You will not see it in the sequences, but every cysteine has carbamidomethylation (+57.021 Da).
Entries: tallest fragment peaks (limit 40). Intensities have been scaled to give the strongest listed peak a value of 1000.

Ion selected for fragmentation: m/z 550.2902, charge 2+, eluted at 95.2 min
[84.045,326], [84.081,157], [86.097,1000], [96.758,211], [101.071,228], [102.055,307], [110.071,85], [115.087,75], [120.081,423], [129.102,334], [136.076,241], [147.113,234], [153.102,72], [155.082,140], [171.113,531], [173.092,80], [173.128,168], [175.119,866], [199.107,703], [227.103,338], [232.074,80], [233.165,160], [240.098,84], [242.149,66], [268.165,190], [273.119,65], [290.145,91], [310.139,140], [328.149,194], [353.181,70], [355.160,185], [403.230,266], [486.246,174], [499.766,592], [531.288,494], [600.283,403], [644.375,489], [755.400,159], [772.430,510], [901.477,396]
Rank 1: TPEQIQLDR, 99%
Mods: none
Mass error: -1.0 ppm
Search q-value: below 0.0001
Protein: Uncharacterized protein (TRIADDRAFT_56769, B3RWJ3)
Residues: 143-151
Measured neutral mass: 1098.566 Da
Peaks accounted for: 86.097 [L/I immonium]; 175.119 [y1]; 199.107 [b2]; 499.766 [y8²⁺]; 171.113 [a2]; 772.430 [y6]; 531.288 [y4]; 644.375 [y5]; 901.477 [y7]; 227.103 [PE internal]; 84.045 [E-H2O immonium]; 102.055 [E immonium]; 403.230 [y3]; 101.071 [Q immonium]; 328.149 [b3]; 355.160 [PEQ internal]; 755.400 [y6-NH3]; 310.139 [b3-H2O]; 290.145 [y2]; 242.149 [QI internal]; 273.119 [y2-NH3]

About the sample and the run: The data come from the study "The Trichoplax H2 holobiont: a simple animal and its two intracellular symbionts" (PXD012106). Organism: Trichoplax sp. H2. Conditions of this sample: material: whole animals. Protease for the digest: trypsin. The instrument in this experiment was Q Exactive; ions were fragmented by HCD.